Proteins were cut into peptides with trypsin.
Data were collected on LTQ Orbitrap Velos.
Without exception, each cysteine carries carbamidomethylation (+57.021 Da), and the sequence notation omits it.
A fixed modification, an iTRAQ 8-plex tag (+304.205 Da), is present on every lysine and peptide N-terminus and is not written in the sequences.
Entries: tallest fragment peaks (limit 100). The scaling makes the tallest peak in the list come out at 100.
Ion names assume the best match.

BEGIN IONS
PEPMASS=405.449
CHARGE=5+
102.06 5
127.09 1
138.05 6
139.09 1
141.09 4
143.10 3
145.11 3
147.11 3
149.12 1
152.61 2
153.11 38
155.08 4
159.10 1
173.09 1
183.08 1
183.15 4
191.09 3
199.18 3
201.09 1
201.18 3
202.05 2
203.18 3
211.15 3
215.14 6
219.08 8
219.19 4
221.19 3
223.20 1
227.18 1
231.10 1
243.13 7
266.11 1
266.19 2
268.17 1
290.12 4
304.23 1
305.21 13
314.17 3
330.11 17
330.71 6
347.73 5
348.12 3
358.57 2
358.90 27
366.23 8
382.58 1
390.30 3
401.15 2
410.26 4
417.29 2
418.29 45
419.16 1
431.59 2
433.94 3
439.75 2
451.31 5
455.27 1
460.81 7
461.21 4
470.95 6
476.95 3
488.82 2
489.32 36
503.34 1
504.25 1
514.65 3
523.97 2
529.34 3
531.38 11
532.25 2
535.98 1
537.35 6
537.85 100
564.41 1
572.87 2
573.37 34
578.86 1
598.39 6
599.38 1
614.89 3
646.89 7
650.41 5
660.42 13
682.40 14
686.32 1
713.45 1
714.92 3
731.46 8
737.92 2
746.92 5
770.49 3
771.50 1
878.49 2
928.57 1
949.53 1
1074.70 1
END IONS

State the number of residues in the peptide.
13 residues long.

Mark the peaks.
102.06 E immonium
127.09 int(PG-CO)
155.08 int(PG)
173.09 int(EA-CO)
183.08 int(EA-H2O)
191.09 int(AM[Oxidation]-CO)
199.18 int(II-CO)
201.09 int(EA)
215.14 int(LE-CO)
219.08 int(AM[Oxidation])
227.18 int(II)
243.13 int(LE)
268.17 int(PGI)
290.12 int(AM[Oxidation]A)
305.21 tag ion
314.17 int(LEA)
330.11 int(EAM[Oxidation]-H2O)
347.73 y3 2+
348.12 int(EAM[Oxidation])
358.90 y7 3+
382.58 y8 3+
390.30 a1
418.29 b1
419.16 int(EAM[Oxidation]A)
431.59 y9 3+
451.31 y1
455.27 y10 3+
460.81 y5 2+
461.21 int(LEAM[Oxidation])
489.32 y6 2+
529.34 y7-NH3 2+
531.38 b2
535.98 y12 3+
537.85 y7 2+
573.37 y8 2+
614.89 y9-CH4SO 2+
646.89 y9 2+
650.41 y10-CH4SO 2+
660.42 b3
682.40 y10 2+
713.45 b4-H2O
714.92 y11-CH4SO 2+
731.46 b4
737.92 y11-H2O 2+
746.92 y11 2+
878.49 b5
949.53 b6

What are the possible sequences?
1. LLEAM[Oxidation]APGIISRK, 99%

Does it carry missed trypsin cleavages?
The peptide has 1, after R12.

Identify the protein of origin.
ATP synthase subunit alpha, chloroplastic (atpA, A0T0F1), residues 129 to 141.